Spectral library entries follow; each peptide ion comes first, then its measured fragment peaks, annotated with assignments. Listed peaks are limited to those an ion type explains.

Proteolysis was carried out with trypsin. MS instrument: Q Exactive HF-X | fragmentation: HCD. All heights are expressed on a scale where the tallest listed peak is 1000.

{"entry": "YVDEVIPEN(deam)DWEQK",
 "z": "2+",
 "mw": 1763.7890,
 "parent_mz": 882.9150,
 "mz": [129.10,136.08,185.17,213.16,215.11,229.12,235.15,245.08,263.14,275.18,326.14,344.15,378.17,404.22,443.22,457.16,457.24,479.22,489.20,507.21,578.29,588.28,590.30,606.28,705.33,719.37,772.29,820.36,1028.45,1046.46,1159.55,1258.61,1502.68],
 "intensity": [36,205,42,26,30,69,307,165,150,31,29,399,182,30,100,36,102,59,43,376,108,62,136,221,143,52,63,139,65,1000,260,47,39],
 "ann": ["y(1)-H2O+","Y immonium","internal-VI-CO","internal-VI","internal-VD","internal-EV","a(2)+","internal-DE","b(2)+","y(2)+","internal-VDE-H2O","internal-VDE","b(3)+","y(3)+","internal-VDEV","internal-PEN(deam)D","internal-DEVI","a(4)+","b(4)-H2O+","b(4)+","a(5)+","b(5)-H2O+","y(4)+","b(5)+","y(5)+","b(6)+","internal-PEN(deam)DWE","y(6)+","y(8)-H2O+","y(8)+","y(9)+","y(10)+","y(12)+"]}
Confidence in the match: 0.99

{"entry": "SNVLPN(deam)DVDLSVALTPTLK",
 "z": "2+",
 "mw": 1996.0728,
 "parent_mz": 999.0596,
 "mz": [129.10,147.11,174.09,185.06,202.09,260.20,273.16,283.14,301.15,328.12,386.25,396.23,397.21,414.24,458.30,542.22,559.35,655.30,672.44,743.48,783.44,792.44,823.40,842.55,848.99,929.58,1042.67,1157.70,1256.76,1371.79,1486.82,1565.86,1583.88],
 "intensity": [14,23,10,15,586,16,92,12,1000,47,39,11,13,94,134,50,61,23,26,57,25,487,14,18,74,46,38,38,30,20,36,33,321],
 "ann": ["y(1)-H2O+","y(1)+","a(2)+","b(2)-NH3+","b(2)+","y(2)+","a(3)+","b(3)-H2O+","b(3)+","internal-PN(deam)D","a(4)+","b(4)-H2O+","b(4)-NH3+","b(4)+","y(4)+","internal-PN(deam)DVD","y(5)+","internal-PN(deam)DVDL","y(6)+","y(7)+","y(15)-H2O++","y(15)++","b(8)-NH3+","y(8)+","y(16)++","y(9)+","y(10)+","y(11)+","y(12)+","y(13)+","y(14)+","y(15)-H2O+","y(15)+"]}
Confidence in the match: 0.99